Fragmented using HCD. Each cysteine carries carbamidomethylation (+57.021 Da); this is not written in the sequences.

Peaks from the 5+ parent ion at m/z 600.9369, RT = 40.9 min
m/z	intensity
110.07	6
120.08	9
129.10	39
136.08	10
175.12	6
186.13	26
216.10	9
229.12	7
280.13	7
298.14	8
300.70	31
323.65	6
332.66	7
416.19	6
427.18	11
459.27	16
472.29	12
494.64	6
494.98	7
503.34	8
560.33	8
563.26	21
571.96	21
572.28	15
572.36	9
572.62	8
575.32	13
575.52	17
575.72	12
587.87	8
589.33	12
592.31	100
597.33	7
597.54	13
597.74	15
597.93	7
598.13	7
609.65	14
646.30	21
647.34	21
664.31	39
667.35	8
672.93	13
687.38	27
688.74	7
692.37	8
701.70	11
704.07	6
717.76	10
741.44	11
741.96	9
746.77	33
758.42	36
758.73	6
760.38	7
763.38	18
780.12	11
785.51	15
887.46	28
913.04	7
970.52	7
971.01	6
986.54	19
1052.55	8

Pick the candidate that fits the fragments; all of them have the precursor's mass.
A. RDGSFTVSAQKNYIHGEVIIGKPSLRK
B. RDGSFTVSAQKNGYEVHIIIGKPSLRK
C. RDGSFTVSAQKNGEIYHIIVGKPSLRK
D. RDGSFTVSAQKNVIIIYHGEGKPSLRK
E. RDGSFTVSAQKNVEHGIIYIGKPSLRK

Chosen: E (RDGSFTVSAQKNVEHGIIYIGKPSLRK). Totals of matched b and y ions: 11 for A, 11 for B, 10 for C, 10 for D and 18 for E.

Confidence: 99%
Annotation: 503.34 y4; 300.70 y5^2+; 785.51 y7; 587.87 y10^2+; 672.93 y12^2+; 494.64 y13^3+; 717.76 y19^3+; 746.77 y20^3+; 416.19 b4; 563.26 b5; 664.31 b6; 332.66 b6^2+; 763.38 b7; 760.38 b14^2+; 571.96 b16^3+; 609.65 b17^3+; 647.34 b18^3+; 701.70 b19^3+; 129.10 y1-18; 646.30 b6-18; 323.65 b6-18^2+; 597.33 parent-18^5+; 597.54 parent-17^5+; 110.07 immonium H; 120.08 immonium F; 136.08 immonium Y; 494.98 y13^3+ isotope; 597.74 parent-17^5+ isotope; 597.93 parent-17^5+ 2nd isotope; 598.13 parent-17^5+ 3rd isotope